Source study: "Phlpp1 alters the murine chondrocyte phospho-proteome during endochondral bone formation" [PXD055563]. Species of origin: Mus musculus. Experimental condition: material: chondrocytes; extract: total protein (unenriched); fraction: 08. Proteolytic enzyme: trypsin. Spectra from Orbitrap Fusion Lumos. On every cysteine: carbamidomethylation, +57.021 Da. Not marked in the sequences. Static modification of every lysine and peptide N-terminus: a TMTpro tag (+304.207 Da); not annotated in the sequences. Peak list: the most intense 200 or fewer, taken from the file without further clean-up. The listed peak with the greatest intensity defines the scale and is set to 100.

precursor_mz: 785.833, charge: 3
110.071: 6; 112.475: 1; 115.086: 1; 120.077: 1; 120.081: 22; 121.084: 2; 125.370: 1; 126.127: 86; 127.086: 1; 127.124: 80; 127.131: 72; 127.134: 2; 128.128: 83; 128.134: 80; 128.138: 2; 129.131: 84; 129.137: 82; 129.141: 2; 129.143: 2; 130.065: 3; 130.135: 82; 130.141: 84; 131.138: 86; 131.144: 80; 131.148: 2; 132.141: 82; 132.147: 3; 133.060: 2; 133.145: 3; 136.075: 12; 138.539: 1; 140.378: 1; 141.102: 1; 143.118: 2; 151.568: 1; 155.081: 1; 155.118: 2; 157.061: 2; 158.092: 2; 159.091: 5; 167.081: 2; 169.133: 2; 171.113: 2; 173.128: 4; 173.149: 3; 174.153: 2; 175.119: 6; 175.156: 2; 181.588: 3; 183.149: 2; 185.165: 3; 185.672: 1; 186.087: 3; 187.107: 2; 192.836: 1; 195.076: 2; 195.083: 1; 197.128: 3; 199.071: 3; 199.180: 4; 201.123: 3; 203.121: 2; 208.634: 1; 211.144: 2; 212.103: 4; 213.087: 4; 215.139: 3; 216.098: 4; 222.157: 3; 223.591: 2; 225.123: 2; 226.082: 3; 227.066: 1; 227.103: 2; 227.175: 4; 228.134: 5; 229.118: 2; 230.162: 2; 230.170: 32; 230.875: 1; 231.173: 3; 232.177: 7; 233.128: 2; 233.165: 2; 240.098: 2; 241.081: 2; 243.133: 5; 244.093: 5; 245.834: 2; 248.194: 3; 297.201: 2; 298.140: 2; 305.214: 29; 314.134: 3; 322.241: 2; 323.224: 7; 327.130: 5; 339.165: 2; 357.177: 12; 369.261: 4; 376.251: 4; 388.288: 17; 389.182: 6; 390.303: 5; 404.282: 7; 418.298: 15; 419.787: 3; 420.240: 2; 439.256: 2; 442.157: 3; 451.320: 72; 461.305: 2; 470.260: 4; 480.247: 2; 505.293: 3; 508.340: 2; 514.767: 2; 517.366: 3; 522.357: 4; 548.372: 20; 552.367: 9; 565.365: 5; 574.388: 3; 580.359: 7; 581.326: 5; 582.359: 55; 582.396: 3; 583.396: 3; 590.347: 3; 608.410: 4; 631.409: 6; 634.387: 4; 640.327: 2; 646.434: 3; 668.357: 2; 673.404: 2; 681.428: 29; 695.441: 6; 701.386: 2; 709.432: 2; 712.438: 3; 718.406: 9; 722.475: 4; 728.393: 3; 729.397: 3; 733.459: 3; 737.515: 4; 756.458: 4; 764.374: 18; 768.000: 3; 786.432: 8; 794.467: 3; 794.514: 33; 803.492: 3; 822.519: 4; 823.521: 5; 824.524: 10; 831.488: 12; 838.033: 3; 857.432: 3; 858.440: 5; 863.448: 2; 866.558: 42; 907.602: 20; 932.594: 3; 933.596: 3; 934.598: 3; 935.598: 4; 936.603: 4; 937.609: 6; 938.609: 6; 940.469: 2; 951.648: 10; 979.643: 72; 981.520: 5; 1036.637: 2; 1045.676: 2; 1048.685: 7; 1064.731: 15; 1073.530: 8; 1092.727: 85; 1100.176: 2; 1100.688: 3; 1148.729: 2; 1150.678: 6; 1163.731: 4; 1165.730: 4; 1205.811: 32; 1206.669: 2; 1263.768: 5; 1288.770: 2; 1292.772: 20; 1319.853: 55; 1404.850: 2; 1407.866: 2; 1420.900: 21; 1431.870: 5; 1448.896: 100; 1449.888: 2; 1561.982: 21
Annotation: 451.320 = y1 +K, 582.359 = y2 +M, 681.428 = y3 +V, 794.514 = y4 +L, 907.602 = y5 +I, 1036.637 = y6 +E, 1150.678 = y7 +N, 1263.768 = y8 +I, 737.515 = b1 +K, 369.261 = b1++, 866.558 = b2 +E, 979.643 = b3 +L, 1092.727 = b4 +I, 1205.811 = b5 +I, 1319.853 = b6 +N, 1448.896 = b7 +E, 1561.982 = b8 +I, 838.033 = b9++ +L, 1431.870 = b7-NH3, 951.648 = a3, 1064.731 = a4, 1420.900 = a7, 199.180 = int. LI-CO, 215.139 = int. EL-CO, 216.098 = int. NE-CO, 225.123 = int. EL-H2O, 226.082 = int. NE-H2O, 227.175 = int. LI, 228.134 = int. IN, 243.133 = int. EL, 244.093 = int. NE, 339.165 = int. INE-H2O, 357.177 = int. INE, 470.260 = int. IINE, 305.214 = cleaved tag, 126.127 = reporter ion, 127.124 = reporter ion, 127.131 = reporter ion, 127.134 = reporter ion, 128.128 = reporter ion, 128.134 = reporter ion, 128.138 = reporter ion, 129.131 = reporter ion, 129.137 = reporter ion, 129.141 = reporter ion, 129.143 = reporter ion, 130.135 = reporter ion, 130.141 = reporter ion, 131.138 = reporter ion, 131.144 = reporter ion, 131.148 = reporter ion, 132.141 = reporter ion, 132.147 = reporter ion, 133.145 = reporter ion, 1449.888 = b7 13C
First choice: KELIINEILVMK, 99%
Modifications: only the fixed ones
Elemental formula: C90[13C]21H194N18[15N]6O27S
Matched intensity: 75%
Backbone bonds with an ion: 11 of 11
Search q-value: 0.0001
From protein: Serine/threonine-protein kinase PAK 2 (Pak2, Q8CIN4)
Position in protein: 288-299
Protein's organism: Mus musculus